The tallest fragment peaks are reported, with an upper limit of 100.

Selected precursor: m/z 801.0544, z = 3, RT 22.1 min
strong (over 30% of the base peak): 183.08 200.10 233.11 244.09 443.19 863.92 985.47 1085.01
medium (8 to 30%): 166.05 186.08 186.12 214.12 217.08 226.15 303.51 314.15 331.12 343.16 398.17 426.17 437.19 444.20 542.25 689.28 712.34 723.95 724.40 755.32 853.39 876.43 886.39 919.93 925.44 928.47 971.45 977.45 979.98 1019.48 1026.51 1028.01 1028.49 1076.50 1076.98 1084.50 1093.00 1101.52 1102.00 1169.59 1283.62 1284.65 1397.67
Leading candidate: AQNEVTENPKQKIAAESSENVD (very likely)
PTMs: none | Molecular formula: C98H161N29O41 | Precursor mass error: +0.4 ppm | Cleavages seen: 8 of 21 | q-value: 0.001 | Protein: Leucine-rich repeat flightless-interacting protein 1 (LRRFIP1, Q32MZ4) | Residues: 622-643 | Protein's organism: Homo sapiens | Measured neutral mass: 2400.141 Da | Order taken from the database: A1-Q2, T6-N8, P9-E16, S17-E19, V21-D22
Explained peaks:
* 183.08 = b2-NH3
* 186.12 = NV-CO internal
* 200.10 = b2
* 214.12 = NV internal
* 226.15 = PK internal
* 233.11 = y2
* 244.09 = NE internal
* 314.15 = b3
* 343.16 = NEV internal
* 426.17 = b4-NH3
* 443.19 = b4
* 542.25 = b5
* 755.32 = b7-NH3
* 876.43 = b16++
* 886.39 = b8
* 979.98 = y18++
* 1019.48 = b19-NH3++
* 1028.01 = b19++
* 1076.50 = b20-NH3++
* 1085.01 = b20++
* 1093.00 = y20-NH3++
* 1101.52 = y20++

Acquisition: Species sampled: Homo sapiens. Experimental condition: material: blood serum; clinical group: healthy; extract: endogenous peptides (below 10 kDa ultrafiltrate, C18 desalted). A protease was not used on the sample before the peptides were measured. Spectra from Q Exactive HF.